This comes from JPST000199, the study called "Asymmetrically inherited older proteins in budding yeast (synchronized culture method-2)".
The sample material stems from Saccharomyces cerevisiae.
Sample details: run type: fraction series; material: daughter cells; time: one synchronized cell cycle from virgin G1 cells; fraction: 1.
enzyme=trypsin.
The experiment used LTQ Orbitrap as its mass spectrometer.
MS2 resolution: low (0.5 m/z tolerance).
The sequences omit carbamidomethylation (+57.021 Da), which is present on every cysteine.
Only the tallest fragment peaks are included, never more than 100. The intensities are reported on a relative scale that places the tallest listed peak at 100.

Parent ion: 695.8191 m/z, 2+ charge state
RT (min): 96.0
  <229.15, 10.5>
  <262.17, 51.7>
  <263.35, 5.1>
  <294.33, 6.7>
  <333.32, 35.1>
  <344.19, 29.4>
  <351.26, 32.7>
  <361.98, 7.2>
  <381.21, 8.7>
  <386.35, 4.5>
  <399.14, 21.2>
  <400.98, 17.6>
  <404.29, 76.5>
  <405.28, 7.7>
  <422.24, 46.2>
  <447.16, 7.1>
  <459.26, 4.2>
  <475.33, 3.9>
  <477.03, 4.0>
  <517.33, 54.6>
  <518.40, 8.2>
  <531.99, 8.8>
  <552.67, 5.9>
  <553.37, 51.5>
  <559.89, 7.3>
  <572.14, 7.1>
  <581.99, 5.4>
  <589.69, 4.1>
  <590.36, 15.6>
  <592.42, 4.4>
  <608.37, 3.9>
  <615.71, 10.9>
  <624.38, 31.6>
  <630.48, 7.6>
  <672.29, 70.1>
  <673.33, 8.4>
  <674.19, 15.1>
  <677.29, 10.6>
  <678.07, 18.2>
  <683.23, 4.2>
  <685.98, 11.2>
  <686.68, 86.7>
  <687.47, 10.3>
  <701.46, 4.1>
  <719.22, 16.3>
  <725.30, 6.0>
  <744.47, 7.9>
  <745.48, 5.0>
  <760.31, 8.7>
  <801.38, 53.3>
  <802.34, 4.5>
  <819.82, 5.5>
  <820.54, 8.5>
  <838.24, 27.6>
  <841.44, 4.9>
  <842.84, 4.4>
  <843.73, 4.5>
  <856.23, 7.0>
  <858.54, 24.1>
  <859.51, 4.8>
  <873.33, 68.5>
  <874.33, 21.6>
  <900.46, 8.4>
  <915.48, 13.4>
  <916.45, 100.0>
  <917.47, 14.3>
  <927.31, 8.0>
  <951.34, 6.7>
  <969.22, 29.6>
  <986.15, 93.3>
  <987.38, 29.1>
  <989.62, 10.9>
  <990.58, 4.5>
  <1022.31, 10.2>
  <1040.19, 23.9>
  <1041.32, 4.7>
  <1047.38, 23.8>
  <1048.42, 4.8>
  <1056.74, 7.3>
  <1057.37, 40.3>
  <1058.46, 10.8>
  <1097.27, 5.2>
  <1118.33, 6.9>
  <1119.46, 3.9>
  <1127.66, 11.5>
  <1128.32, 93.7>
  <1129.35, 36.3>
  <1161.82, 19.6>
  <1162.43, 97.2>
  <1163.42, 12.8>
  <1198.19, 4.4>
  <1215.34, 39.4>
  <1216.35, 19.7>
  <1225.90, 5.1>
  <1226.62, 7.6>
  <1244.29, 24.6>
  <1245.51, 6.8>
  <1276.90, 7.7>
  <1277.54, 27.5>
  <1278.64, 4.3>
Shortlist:
1. IDDMDELMAGFK[+6.0201] 98%
Calculated mass: 1389.6252 Da
Intensity explained: 29%
Bond coverage: 6 of 11
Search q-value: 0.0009
Organism: Saccharomyces cerevisiae
Observed mass: 1389.624 Da
Identified fragments: 229.15 b2, 344.19 b3, 447.16 a4, 572.14 b5-H2O, 672.29 y6, 673.33 y6 isotope, 686.68 precursor-H2O++, 719.22 b6, 801.38 y7, 802.34 y7 isotope, 916.45 y8, 917.47 y8 isotope, 1047.38 y9, 1048.42 y9 isotope, 1162.43 y10, 1163.42 y10 isotope, 1277.54 y11, 1278.64 y11 isotope